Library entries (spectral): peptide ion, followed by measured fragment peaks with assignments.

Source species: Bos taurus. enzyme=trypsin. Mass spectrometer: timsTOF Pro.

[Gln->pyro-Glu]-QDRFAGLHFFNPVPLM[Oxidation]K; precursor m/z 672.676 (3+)
(133.766,7%)
(417.198,8%)
(475.960,51%)
(494.126,32%)
(501.288,38%)
(504.281,26%) [y4]
(505.300,36%)
(508.227,18%)
(528.263,27%) [b9^2]
(543.779,55%)
(547.240,48%)
(560.237,61%)
(562.292,16%)
(567.018,18%)
(580.665,35%)
(600.336,46%)
(601.793,58%) [b10^2]
(606.103,7%)
(617.317,8%)
(619.584,77%)
(620.682,68%)
(645.321,20%)
(651.678,100%)
(652.339,38%)
(654.326,40%)
(658.297,17%) [b6]
(658.751,9%)
(658.808,10%) [b11^2]
(660.841,20%)
(662.003,43%)
(667.004,28%) [precursor-NH3^3]
(667.343,56%) [precursor-NH3^3 iso1]
(700.409,18%) [y6]
(705.436,8%)
(707.342,39%) [b12^2]
(711.348,48%)
(716.346,37%)
(720.509,37%)
(736.864,39%)
(738.889,35%)
(741.180,27%)
(742.355,7%)
(742.871,17%)
(756.876,17%) [b13^2]
(771.379,17%) [b7]
(797.369,42%)
(814.444,17%) [y7]
(818.394,14%)
(828.763,16%)
(849.462,55%)
(856.425,31%)
(862.432,22%)
(862.947,48%)
(863.360,33%)
(871.023,77%)
(872.474,27%)
(881.438,15%)
(902.102,15%)
(908.429,8%) [b8]
(935.465,39%) [b16^2]
(995.551,16%)
(1042.323,8%)
(1110.598,8%)
(1322.733,27%)
Confidence in the match: 0.99